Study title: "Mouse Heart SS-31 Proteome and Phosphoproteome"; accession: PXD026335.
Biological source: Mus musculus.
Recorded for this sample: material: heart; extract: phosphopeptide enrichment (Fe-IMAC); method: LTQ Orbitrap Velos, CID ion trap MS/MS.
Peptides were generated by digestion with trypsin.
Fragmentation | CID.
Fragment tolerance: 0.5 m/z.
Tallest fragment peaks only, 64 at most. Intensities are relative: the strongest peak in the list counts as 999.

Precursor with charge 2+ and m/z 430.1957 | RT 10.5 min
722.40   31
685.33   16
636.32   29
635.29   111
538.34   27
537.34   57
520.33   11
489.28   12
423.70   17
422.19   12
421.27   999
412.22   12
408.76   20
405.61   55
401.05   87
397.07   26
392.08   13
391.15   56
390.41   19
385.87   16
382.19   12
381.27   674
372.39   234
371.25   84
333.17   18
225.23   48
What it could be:
1) HSPS(ph)PVR (high, 98%)
Modified residues: phosphorylation on S4; Error: +2.2 ppm; Share of listed intensity explained: 78%; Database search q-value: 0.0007; Source protein: Titin (Ttn, A2ASS6); Taxon: Mus musculus; Measured neutral mass: 858.377 Da; Order not shown by the fragments: P3-S4, P5-R7
Peak assignments: 225.23: b2, 371.25: y3, 381.27: p-98(2+), 391.15: b4-98, 392.08: b4-98+i, 421.27: p-18(2+), 537.34: y5-98, 635.29: y5, 636.32: y5+i, 722.40: y6